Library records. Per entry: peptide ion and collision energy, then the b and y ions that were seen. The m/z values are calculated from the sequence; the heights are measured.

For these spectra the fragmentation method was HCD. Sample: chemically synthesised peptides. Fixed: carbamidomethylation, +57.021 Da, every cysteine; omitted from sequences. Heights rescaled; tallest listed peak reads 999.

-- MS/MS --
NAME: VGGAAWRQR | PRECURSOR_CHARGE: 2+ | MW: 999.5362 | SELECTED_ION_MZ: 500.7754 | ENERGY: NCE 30
        MZ  Rel. Int.        Ion
================================
   157.097        342         b2
   175.119        999         y1
   214.119        355         b3
   285.156        307         b4
   303.178        330         y2
   323.183         57       y4^2
   356.193        178         b5
   358.701         91       y5^2
   422.730        428       y7^2
   451.241        831       y8^2
   645.358         92         y4
   698.373        416         b7
   716.395        181         y5
   787.432         59         y6
   826.432        472         b8
   844.454        527         y7
   901.475        208         y8

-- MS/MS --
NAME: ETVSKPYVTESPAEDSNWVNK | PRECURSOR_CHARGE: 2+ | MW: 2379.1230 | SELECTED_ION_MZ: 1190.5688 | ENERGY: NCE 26
        MZ  Rel. Int.        Ion
================================
   147.113         29         y1
   231.098         77         b2
   261.156        234         y2
   330.166         81         b3
   360.224        111         y3
   417.198        262         b4
   545.293        217         b5
   546.303        111         y4
   642.346         37         b6
   660.346         40         y5
   747.378        229         y6
   805.409         88         b7
   862.405         99         y7
   904.477        224         b8
   918.426         62      y16^2
   982.473        196      y17^2
   991.448         44         y8
  1005.525         84         b9
  1010.960         53      b18^2
  1025.990        230      y18^2
  1060.495         37      b19^2
  1062.485         39         y9
  1075.524        102      y19^2
  1117.516         41      b20^2
  1126.047         69      y20^2
  1134.568        156        b10
  1159.538        374        y10
  1221.600        144        b11
  1246.570        254        y11
  1375.612        120        y12
  1389.690         48        b13
  1476.660        407        y13
  1518.732         77        b14
  1575.729         94        y14
  1633.759         89        b15
  1738.792         41        y15
  1835.845        999        y16

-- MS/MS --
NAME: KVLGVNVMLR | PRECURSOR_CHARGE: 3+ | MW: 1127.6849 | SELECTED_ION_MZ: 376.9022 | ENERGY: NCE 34
        MZ  Rel. Int.        Ion
================================
   175.119        999         y1
   210.125         27       y3^2
   228.171         68         b2
   288.203        962         y2
   341.255         94         b3
   398.276        374         b4
   419.243        959         y3
   421.252         39       b8^2
   497.345        231         b5
   518.312        296         y4
   611.388        156         b6
   632.355        153         y5
   710.456         17         b7